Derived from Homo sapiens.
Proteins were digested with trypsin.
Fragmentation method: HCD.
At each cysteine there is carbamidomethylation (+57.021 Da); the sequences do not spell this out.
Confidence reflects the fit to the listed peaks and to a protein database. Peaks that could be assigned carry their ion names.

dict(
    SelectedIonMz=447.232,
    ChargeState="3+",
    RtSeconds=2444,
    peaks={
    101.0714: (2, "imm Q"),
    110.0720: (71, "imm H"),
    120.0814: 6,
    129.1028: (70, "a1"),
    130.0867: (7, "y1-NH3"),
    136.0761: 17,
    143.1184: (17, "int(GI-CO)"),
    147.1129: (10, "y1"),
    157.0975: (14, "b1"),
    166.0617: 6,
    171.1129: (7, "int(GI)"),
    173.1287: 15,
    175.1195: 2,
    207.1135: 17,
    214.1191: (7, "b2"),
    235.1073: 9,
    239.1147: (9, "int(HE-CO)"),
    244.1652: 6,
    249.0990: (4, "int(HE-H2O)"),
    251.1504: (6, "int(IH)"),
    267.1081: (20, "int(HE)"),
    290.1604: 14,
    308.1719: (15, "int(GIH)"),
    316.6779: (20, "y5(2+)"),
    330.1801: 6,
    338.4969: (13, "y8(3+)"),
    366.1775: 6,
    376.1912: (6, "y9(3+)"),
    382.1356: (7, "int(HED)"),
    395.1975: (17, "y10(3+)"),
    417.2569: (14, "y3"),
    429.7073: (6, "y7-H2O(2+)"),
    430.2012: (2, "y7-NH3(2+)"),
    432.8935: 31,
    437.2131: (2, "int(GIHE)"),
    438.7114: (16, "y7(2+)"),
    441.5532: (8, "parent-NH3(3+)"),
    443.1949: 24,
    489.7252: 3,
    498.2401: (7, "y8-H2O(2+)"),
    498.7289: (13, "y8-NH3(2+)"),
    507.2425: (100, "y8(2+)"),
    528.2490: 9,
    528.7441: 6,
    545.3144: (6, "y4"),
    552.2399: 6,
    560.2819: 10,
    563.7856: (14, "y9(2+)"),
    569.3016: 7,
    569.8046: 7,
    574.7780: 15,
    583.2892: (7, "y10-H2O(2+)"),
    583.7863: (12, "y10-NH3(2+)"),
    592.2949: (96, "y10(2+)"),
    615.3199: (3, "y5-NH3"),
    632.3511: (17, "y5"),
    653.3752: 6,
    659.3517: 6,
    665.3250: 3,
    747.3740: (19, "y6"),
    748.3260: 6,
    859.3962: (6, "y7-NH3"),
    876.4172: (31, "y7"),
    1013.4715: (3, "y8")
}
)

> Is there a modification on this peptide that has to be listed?
Yes, specifically carbamylation on the N-terminus.

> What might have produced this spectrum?
(carb)-LGIHEDSQNRK
Assignment confidence: firm, 99%